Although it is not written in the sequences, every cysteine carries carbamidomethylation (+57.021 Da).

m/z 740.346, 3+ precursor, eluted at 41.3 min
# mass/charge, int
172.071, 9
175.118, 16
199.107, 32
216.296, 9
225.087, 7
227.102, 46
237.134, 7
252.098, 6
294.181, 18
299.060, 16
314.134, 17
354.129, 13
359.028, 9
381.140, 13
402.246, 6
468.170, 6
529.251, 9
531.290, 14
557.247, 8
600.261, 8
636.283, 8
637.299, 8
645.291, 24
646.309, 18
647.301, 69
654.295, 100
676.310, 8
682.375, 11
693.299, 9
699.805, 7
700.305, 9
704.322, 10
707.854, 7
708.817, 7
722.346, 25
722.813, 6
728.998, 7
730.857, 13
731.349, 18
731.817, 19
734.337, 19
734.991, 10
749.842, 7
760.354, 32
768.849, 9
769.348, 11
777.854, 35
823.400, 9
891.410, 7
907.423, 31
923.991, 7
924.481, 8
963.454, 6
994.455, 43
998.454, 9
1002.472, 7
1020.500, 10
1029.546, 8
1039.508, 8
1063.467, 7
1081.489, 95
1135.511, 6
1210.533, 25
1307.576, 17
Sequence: ASFNHFDKDHGGALGP(ox)EEFK
Match confidence: doubtful
Assigned peaks: {"y5-H2O": 647.301, "b15++": 777.854, "y6": 722.346, "parent-H2O+++": 734.337, "y2": 294.181, "b15-NH3++": 769.348, "b6": 704.322, "y10": 1020.500, "a5": 529.251, "b15-H2O++": 768.849, "b10++": 600.261, "b5": 557.247, "y16-H2O++": 891.410, "y14-NH3++": 749.842, "y10-H2O": 1002.472}

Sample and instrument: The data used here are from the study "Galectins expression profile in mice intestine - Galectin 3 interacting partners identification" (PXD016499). The sample comes from Mus musculus. Sample details: strain: C57BL/6; material: jejunum enterocytes. Enzyme: trypsin. Note that fragmentation was by HCD.